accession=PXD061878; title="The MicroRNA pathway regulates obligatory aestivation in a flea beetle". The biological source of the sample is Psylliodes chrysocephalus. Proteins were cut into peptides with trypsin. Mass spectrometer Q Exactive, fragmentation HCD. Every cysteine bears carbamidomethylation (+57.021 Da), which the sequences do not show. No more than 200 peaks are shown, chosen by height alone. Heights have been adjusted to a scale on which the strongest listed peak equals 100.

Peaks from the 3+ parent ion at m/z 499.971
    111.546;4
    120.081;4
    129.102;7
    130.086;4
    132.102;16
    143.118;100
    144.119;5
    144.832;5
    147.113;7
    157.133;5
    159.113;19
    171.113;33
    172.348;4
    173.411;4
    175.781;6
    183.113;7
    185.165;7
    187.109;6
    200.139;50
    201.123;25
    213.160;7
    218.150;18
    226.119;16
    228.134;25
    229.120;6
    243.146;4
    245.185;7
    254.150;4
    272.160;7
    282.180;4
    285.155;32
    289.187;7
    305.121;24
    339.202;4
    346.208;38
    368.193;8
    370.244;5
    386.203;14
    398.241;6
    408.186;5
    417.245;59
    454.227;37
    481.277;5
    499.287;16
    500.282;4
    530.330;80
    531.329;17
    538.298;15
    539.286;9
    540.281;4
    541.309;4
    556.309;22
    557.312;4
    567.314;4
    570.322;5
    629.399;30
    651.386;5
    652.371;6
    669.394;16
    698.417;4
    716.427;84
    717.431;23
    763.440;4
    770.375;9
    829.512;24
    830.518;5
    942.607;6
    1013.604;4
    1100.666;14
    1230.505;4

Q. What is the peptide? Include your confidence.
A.
  GINISAIISVLAGAAK, high

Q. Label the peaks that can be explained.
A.
- y1-H2O, 129.10
- y1-NH3, 130.09
- a2, 143.12
- a2 M+1, 144.12
- y1, 147.11
- internal SV-CO, 159.11
- b2, 171.11
- internal VL-CO, 185.17
- internal SV, 187.11
- y2-H2O, 200.14
- y2-NH3, 201.12
- internal VL, 213.16
- y2, 218.15
- internal IN, 228.13
- y3-NH3, 272.16
- b3, 285.16
- y3, 289.19
- y4, 346.21
- a4, 370.24
- internal NISA, 386.20
- b4, 398.24
- y5, 417.25
- y6, 530.33
- y6 M+1, 531.33
- b6-H2O, 538.30
- b6-NH3, 539.29
- b6, 556.31
- b6 M+1, 557.31
- y7, 629.40
- b7-H2O, 651.39
- b7-NH3, 652.37
- b7, 669.39
- y8-H2O, 698.42
- y8, 716.43
- y8 M+1, 717.43
- y9, 829.51
- y9 M+1, 830.52
- y10, 942.61
- y12, 1100.67

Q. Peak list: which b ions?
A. b2, b3, b4, b6 and b7.

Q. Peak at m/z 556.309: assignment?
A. m/z 556.309 = b6; the first 6 residues (GINISA), charge 1+.

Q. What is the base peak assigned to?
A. m/z 143.118 is identified as a2, representing the first 2 residues (GI), charge 1+, minus CO.

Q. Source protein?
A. Uncharacterized protein (PSYICH_LOCUS15704, A0A9P0DBL2), residues 404 to 419.